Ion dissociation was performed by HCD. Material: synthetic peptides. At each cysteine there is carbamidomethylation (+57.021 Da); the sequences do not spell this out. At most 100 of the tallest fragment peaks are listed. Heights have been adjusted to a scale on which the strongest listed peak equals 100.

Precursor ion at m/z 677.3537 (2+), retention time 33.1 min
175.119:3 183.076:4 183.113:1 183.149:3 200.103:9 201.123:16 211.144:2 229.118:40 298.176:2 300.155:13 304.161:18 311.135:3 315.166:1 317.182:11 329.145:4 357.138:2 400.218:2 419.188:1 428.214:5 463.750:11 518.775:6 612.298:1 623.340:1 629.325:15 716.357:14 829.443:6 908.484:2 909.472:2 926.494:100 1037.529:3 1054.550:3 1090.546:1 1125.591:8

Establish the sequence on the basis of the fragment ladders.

The precursor sits at m/z 677.3537 with charge 2+, so the neutral mass is 1352.693 Da.

With water plus a proton (19.018) as the starting point, the y ladder from the C-terminus reads:
y1 175.119: +156.101 = R
y2 304.161: +129.042 = E
y3 419.188: +115.027 = D
y5 629.325: +210.137 = a gap that may be L/I + P (this step gives no order)
y6 716.357: +87.032 = S
y7 829.443: +113.086 = L/I
y8 926.494: +97.051 = P
y9 1054.550: +128.056 = Q
y10 1125.591: +71.041 = A
The gap from the last y ion to the whole peptide (MH+) is 228.11, which corresponds to a gap that may be D + L/I, or E + V, or M + P (this step gives no order)

The b series is read from the N-terminus and starts from a proton (1.007):
b2 229.118: +228.111 = a gap that may be D + L/I, or E + V, or M + P (this step gives no order)
b3 300.155: +71.037 = A
b4 428.214: +128.059 = Q

From these steps alone: [gap 228.111]AQPLS[gap 210.137]DER. Any L could be I.

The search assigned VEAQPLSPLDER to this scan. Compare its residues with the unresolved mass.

Gap 228.111 -> VE (228.111)
Gap 210.137 -> PL (210.137)
The whole peptide comes to 1352.694 Da, against 1352.693 measured.

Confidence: firm
Ion assignments: y1 175.119; internal-PL-CO 183.149; internal-AQ 200.103; a2 201.123; internal-PL 211.144; b2 229.118; internal-PLS 298.176; b3 300.155; y2 304.161; internal-EAQ-H2O 311.135; internal-EAQ 329.145; a4 400.218; y3 419.188; b4 428.214; y8++ 463.750; y9-H2O++ 518.775; y5-NH3 612.298; internal-PLSPLD 623.340; y5 629.325; y6 716.357; y7 829.443; y8-H2O 908.484; y8-NH3 909.472; y8 926.494; y9-NH3 1037.529; y9 1054.550; y10 1125.591